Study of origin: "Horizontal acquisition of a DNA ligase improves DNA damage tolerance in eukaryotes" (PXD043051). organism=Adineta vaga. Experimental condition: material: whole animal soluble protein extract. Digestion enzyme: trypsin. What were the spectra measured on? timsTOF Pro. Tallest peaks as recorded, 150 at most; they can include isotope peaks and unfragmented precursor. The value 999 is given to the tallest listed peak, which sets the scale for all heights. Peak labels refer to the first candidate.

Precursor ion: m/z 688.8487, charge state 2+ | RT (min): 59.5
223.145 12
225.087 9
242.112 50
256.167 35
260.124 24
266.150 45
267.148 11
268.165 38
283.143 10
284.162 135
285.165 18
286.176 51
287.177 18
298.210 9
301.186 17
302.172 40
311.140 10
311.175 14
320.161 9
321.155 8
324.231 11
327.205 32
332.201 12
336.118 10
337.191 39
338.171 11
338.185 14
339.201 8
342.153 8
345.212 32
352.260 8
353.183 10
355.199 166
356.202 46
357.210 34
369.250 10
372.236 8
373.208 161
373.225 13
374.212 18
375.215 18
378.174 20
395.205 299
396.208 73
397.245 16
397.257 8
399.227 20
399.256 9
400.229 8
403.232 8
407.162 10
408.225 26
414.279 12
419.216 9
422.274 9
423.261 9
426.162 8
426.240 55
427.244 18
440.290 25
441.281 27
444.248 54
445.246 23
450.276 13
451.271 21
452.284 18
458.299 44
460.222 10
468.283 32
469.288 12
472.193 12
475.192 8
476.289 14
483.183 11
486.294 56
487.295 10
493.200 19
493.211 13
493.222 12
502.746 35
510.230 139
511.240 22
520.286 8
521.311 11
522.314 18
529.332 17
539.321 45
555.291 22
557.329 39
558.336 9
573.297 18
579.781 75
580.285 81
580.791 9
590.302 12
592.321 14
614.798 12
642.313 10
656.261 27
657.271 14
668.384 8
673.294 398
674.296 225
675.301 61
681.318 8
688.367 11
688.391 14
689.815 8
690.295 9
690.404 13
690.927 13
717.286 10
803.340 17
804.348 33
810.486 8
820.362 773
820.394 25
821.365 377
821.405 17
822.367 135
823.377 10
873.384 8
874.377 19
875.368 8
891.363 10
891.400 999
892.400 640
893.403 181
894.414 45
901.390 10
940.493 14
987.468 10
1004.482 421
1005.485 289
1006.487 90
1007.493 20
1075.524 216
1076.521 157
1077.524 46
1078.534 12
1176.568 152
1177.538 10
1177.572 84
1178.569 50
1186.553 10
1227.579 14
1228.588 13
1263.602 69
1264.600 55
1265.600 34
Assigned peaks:
| m/z | ion |
|---|---|
| 338.185 | y2 |
| 395.205 | y3 |
| 510.230 | y4 |
| 673.294 | y5 |
| 820.362 | y6 |
| 891.400 | y7 |
| 1004.482 | y8 |
| 502.746 | y8++ |
| 1075.524 | y9 |
| 1176.568 | y10 |
| 1263.602 | y11 |
| 302.172 | b3 |
| 373.208 | b4 |
| 486.294 | b5 |
| 557.329 | b6 |
| 321.155 | y2-NH3 |
| 378.174 | y3-NH3 |
| 493.200 | y4-NH3 |
| 656.261 | y5-NH3 |
| 803.340 | y6-NH3 |
| 873.384 | y7-H2O |
| 874.377 | y7-NH3 |
| 987.468 | y8-NH3 |
| 579.781 | y10-H2O++ |
| 284.162 | b3-H2O |
| 355.199 | b4-H2O |
| 468.283 | b5-H2O |
| 539.321 | b6-H2O |
| 345.212 | a4 |
| 458.299 | a5 |
| 529.332 | a6 |
| 242.112 | int(STA-H2O) |
| 256.167 | int(ALA) |
| 260.124 | int(STA) |
| 268.165 | int(TAL-H2O) |
| 283.143 | int(FY-CO) |
| 286.176 | int(TAL) |
| 311.140 | int(FY) |
| 336.118 | int(YDG) |
| 403.232 | int(ALAF) |
| 285.165 | b3-H2O iso1 |
| 287.177 | int(TAL) iso1 |
| 356.202 | b4-H2O iso1 |
| 374.212 | b4 iso1 |
| 396.208 | y3 iso1 |
| 469.288 | b5-H2O iso1 |
| 487.295 | b5 iso1 |
| 558.336 | b6 iso1 |
| 580.285 | y10-H2O++ iso1 |
| 580.791 | y10-H2O++ iso2 |
| 674.296 | y5 iso1 |
| 675.301 | y5 iso2 |
| 821.365 | y6 iso1 |
| 822.367 | y6 iso2 |
| 823.377 | y6 iso3 |
| 892.400 | y7 iso1 |
| 893.403 | y7 iso2 |
| 1005.485 | y8 iso1 |
| 1006.487 | y8 iso2 |
| 1007.493 | y8 iso3 |
| 1076.521 | y9 iso1 |
| 1077.524 | y9 iso2 |
| 1078.534 | y9 iso3 |
| 1177.572 | y10 iso1 |
| 1178.569 | y10 iso2 |
| 1264.600 | y11 iso1 |
| 1265.600 | y11 iso2 |
Putative IDs:
1. LSTALAFYDGYR: 99%
PTMs: none
Molecular formula: C64H93N15O19
Mass error: +4.1 ppm
Matched intensity: 85%
Bonds covered: 10 of 11
Precursor neutral mass: 1375.683 Da
Order not fixed by the main ion series: Y11-R12